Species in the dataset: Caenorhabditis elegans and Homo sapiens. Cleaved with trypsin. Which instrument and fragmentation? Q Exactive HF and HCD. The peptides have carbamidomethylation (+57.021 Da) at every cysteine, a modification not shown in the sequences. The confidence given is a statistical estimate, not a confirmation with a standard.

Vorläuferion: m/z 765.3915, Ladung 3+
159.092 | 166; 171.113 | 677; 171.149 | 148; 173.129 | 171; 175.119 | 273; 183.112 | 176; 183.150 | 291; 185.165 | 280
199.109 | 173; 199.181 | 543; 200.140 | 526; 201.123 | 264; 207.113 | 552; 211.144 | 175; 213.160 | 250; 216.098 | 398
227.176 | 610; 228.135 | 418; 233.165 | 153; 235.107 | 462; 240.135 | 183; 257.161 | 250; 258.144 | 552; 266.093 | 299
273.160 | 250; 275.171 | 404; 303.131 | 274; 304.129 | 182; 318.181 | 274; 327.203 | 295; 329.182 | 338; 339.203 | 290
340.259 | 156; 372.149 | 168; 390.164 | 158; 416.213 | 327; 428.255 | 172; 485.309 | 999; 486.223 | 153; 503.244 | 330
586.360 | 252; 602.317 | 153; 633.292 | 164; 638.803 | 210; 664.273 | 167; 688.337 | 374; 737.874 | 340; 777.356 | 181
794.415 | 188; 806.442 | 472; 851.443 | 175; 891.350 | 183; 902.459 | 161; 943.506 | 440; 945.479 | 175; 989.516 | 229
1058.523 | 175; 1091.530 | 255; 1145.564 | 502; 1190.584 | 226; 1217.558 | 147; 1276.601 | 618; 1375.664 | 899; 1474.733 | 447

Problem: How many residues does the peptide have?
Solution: Length: 21 residues.

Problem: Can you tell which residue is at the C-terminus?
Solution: It is lysine (K).

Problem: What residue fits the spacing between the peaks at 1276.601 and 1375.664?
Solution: The interval measures 99.063 and matches valine (V), residue mass 99.068.

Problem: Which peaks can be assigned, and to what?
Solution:
275.171  y2
485.309  y4
586.360  y5
806.442  y7
943.506  y8
1058.523  y9
1145.564  y10
1276.601  y11
638.803  y11++
1375.664  y12
688.337  y12++
1474.733  y13
737.874  y13++
794.415  y14++
851.443  y15++
945.479  y17++
171.113  b2
318.181  b3
257.161  y2-H2O
258.144  y2-NH3
902.459  b9-NH3
183.150  int(PL-CO)
185.165  int(LV-CO)
199.109  int(TP)
200.140  int(NL-CO)
207.113  int(FS-CO)
211.144  int(PL)
213.160  int(LV)
216.098  int(TN)
228.135  int(NL)
235.107  int(FS)
303.131  int(STN)
327.203  int(NLV)
329.182  int(TNL)
339.203  int(PLQ)
390.164  int(SSTN)
416.213  int(STNL)

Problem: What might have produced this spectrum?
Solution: GLFSSTNLVVMSDHGYTPLQK
Assignment confidence: 0.99
Competing matches: none

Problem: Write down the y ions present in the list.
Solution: y2, y4, y5, y7, y8, y9, y10, y11, y12, y13, y14, y15 and y17.

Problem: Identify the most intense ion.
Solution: At m/z 485.309: y4, corresponding to the last 4 residues (PLQK), charge 1+.

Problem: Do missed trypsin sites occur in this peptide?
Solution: It has none.

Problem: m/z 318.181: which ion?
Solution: The peak at m/z 318.181 is assigned to b3, which represents the first 3 residues (GLF), charge 1+.